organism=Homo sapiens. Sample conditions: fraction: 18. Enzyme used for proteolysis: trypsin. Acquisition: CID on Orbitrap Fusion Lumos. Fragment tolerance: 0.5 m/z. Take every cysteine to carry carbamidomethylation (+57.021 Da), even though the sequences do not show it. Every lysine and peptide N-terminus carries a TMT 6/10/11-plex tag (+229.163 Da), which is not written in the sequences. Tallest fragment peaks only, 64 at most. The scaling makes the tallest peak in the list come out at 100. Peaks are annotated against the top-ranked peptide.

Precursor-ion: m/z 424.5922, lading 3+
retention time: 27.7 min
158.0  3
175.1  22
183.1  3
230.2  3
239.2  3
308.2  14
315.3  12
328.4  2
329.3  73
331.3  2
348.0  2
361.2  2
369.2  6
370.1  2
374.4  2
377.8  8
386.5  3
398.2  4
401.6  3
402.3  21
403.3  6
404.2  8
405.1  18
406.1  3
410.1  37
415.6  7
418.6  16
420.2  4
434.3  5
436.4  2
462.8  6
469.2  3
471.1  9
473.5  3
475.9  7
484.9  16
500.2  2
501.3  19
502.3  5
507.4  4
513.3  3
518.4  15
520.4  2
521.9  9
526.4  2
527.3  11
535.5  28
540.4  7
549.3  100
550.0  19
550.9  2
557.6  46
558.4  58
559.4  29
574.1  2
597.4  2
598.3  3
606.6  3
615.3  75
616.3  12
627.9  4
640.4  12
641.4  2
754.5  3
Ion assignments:
| m/z | ion |
|---|---|
| 549.3 | b8^2+ |
| 615.3 | y5 |
| 329.3 | b4^2+ |
| 175.1 | y1 |
| 402.3 | b2 |
| 501.3 | b3 |
| 405.1 | y3 |
| 484.9 | b7^2+ |
| 418.6 | precursor-H2O^3+ |
| 518.4 | y4 |
| 308.2 | y5^2+ |
| 640.4 | b4-NH3 |
| 616.3 | y5 M+1 |
| 471.1 | y8^2+ |
| 377.8 | b5^2+ |
| 403.3 | b2 M+1 |
| 434.3 | b6^2+ |
| 502.3 | b3 M+1 |
| 406.1 | y3 M+1 |
| 754.5 | b5 |
| 331.3 | b1 |
| 641.4 | b4-NH3 M+1 |
ID: TAVRPITER - confident, 99%
Chemical formula: C52[13C]4H99N16[15N]O16
Theoretical neutral mass: 1270.7560 Da
Intensity explained: 55%
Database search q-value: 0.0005
Protein: Fasciculation and elongation protein zeta-2 (FEZ2, Q9UHY8)
Position in protein: 74-82
Observed mass: 1270.755 Da
Stretches of unproven order: none